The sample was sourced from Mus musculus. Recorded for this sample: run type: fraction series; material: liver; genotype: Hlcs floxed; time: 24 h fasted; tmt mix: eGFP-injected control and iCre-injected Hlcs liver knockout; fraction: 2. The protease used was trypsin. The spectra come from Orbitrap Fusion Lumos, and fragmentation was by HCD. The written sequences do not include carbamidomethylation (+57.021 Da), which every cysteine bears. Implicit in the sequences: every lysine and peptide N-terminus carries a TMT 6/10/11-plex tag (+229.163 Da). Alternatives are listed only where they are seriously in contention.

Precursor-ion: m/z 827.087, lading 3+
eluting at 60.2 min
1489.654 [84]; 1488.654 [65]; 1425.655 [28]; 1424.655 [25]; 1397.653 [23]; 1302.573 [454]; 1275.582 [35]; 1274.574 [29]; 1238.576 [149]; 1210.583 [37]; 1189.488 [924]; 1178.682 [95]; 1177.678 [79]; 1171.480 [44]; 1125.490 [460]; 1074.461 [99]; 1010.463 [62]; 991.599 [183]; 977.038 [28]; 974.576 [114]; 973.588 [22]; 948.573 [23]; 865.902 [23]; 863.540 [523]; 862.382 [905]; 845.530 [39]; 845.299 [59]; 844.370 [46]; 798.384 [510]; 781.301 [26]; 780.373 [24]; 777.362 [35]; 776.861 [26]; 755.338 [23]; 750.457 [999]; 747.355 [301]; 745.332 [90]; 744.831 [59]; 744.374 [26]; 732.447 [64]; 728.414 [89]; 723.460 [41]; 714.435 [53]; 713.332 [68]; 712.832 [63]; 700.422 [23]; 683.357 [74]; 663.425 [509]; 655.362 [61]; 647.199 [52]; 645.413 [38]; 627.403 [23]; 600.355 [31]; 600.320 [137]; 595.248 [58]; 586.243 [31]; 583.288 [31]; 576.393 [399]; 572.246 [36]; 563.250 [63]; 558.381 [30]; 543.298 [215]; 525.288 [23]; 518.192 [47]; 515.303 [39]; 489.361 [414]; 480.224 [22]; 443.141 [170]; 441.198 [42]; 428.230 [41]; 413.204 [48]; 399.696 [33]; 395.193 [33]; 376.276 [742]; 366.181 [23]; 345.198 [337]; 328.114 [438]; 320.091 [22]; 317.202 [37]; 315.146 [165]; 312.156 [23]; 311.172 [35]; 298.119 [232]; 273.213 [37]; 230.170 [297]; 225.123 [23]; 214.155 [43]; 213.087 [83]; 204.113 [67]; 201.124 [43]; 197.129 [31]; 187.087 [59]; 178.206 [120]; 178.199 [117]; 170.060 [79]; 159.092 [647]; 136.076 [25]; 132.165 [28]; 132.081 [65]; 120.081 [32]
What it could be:
#1 DPTGM[+15.9949]DPDDIWQLSSSLK - 0.99
Explained intensity: 83%; Species: Mus musculus; Measured neutral mass: 2478.239 Da; Residues the ladder does not order: P2-T3, P7-D8
What each peak is:
| m/z | ion |
|---|---|
| 376.276 | y1 |
| 489.361 | y2 |
| 576.393 | y3 |
| 663.425 | y4 |
| 750.457 | y5 |
| 863.540 | y6 |
| 991.599 | y7 |
| 1177.678 | y8 |
| 345.198 | b1 |
| 543.298 | b3 |
| 600.320 | b4 |
| 747.355 | b5 |
| 862.382 | b6 |
| 1074.461 | b8 |
| 1189.488 | b9 |
| 1302.573 | b10 |
| 1488.654 | b11 |
| 558.381 | y3-H2O |
| 645.413 | y4-H2O |
| 732.447 | y5-H2O |
| 845.530 | y6-H2O |
| 973.588 | y7-H2O |
| 974.576 | y7-NH3 |
| 525.288 | b3-H2O |
| 683.357 | b5-CH4SO |
| 798.384 | b6-CH4SO |
| 844.370 | b6-H2O |
| 1010.463 | b8-CH4SO |
| 1125.490 | b9-CH4SO |
| 1171.480 | b9-H2O |
| 1238.576 | b10-CH4SO |
| 1424.655 | b11-CH4SO |
| 317.202 | a1 |
| 515.303 | a3 |
| 1274.574 | a10 |
| 201.124 | int LS |
| 213.087 | int DP |
| 315.146 | int WQ |
| 320.091 | int GM[+15.9949]D |
| 328.114 | int DPD |
| 428.230 | int IWQ |
| 441.198 | int PDDI |
| 443.141 | int DPDD |
| 518.192 | int PTGM[+15.9949]D |
| 755.338 | int PDDIWQ |
| 159.092 | imm. W |
| 230.170 | tag ion |
| 1178.682 | y8 isotope |
| 1275.582 | a10 isotope |
| 1425.655 | b11-CH4SO isotope |
| 1489.654 | b11 isotope |